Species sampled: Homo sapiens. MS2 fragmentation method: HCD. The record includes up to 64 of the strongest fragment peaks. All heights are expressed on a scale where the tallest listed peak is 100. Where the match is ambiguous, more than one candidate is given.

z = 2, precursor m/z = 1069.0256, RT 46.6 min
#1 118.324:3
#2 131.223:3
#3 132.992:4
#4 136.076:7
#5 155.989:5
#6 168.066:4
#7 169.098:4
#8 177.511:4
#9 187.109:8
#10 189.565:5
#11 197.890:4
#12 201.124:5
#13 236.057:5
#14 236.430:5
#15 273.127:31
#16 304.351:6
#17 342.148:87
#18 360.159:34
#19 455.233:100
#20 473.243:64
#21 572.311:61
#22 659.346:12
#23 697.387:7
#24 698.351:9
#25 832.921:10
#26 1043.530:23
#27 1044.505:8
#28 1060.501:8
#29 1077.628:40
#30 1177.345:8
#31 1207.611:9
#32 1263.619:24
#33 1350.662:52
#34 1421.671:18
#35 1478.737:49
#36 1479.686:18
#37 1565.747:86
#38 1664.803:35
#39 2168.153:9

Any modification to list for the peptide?
Yes, it is modified: acetylation on the N-terminus.

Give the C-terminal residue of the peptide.
Lysine, symbol K.

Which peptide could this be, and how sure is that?
[+42.0106]-MVSLVSGASGYSATSTSSFKK (prob. 99%)

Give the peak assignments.
136.076	immonium Y
169.098	int. VS-H2O
187.109	int. VS
201.124	int. SL
273.127	b2
342.148	b3-H2O
360.159	b3
455.233	b4-H2O
473.243	b4
572.311	b5
659.346	b6
697.387	y6
698.351	b7-H2O
832.921	y17 2+
1043.530	y10
1060.501	prec-NH3 2+
1263.619	y12
1350.662	y13
1421.671	y14
1478.737	y15
1565.747	y16
1664.803	y17

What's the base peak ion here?
m/z 455.233 corresponds to b4-H2O, i.e. the first 4 residues (MVSL), charge 1+ after loss of water.

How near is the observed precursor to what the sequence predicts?
Referenced to the computed m/z of 1069.0277, the error is -2.0 ppm.